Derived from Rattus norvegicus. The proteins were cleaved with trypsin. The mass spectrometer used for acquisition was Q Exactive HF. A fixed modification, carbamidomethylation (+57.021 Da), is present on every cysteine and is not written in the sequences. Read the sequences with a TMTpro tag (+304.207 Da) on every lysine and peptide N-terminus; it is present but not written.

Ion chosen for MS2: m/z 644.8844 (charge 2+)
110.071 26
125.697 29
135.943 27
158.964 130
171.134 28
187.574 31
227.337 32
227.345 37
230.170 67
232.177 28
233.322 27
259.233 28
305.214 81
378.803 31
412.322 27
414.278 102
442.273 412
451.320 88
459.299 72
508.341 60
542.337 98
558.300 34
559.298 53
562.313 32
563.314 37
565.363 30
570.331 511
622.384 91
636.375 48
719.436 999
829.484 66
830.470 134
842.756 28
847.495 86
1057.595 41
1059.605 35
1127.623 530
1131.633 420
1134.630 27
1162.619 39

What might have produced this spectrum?
HQPGGGK
How sure: 99%

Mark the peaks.
imm. H at 110.071, tag ion at 305.214, a1 at 414.278, b1 at 442.273, y1 at 451.320, y2 at 508.341, a2 at 542.337, y3 at 565.363, b2 at 570.331, y4 at 622.384, precursor-NH3 2+ at 636.375, y5 at 719.436, y6-NH3 at 830.470, y6 at 847.495

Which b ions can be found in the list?
b1 and b2.

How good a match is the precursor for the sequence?
With a calculated m/z of 644.8845, the error comes to -0.2 ppm.

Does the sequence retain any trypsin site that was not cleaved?
None.